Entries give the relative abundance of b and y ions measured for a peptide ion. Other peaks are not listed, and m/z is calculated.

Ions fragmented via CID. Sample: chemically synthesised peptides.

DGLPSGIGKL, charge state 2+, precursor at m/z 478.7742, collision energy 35
173.056; 20 b2
260.197; 10 y2
286.140; 280 b3
317.218; 90 y3
336.208; 190 y7^2+
383.193; 10 b4
392.750; 40 y8^2+
413.227; 30 b9^2+
421.261; 10 y9^2+
470.225; 60 b5
487.324; 20 y5
574.356; 20 y6
640.330; 80 b7
671.409; 999 y7
825.446; 60 b9

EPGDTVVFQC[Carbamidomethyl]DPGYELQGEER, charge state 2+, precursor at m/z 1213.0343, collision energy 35
490.226; 90 y4
599.267; 30 b6
618.284; 70 y5
698.336; 40 b7
731.368; 140 y6
845.404; 40 b8
860.411; 210 y7
864.370; 10 y14^2+
913.904; 10 y15^2+
963.439; 20 y16^2+
973.463; 40 b9
1013.962; 30 y17^2+
1023.474; 50 y8
1080.496; 50 y9
1099.987; 60 y19^2+
1133.493; 30 b10
1177.548; 999 y10
1248.520; 200 b11
1292.575; 190 y11
1452.606; 250 y12
1565.658; 40 b14
1580.665; 230 y13
1694.700; 20 b15
1727.733; 470 y14
1807.784; 10 b16
1826.801; 170 y15
1925.870; 10 y16
1935.843; 10 b17

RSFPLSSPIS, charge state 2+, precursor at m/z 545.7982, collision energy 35
219.134; 20 y2
244.140; 40 b2
301.176; 10 b5^2+
316.187; 330 y3
388.208; 30 b7^2+
391.209; 140 b3
403.219; 190 y4
436.735; 480 b8^2+
488.262; 50 b4
490.251; 110 y5
493.277; 999 b9^2+
601.346; 170 b5
603.335; 30 y6
688.378; 230 b6
700.388; 110 y7
775.410; 559 b7
847.456; 30 y8
985.547; 50 b9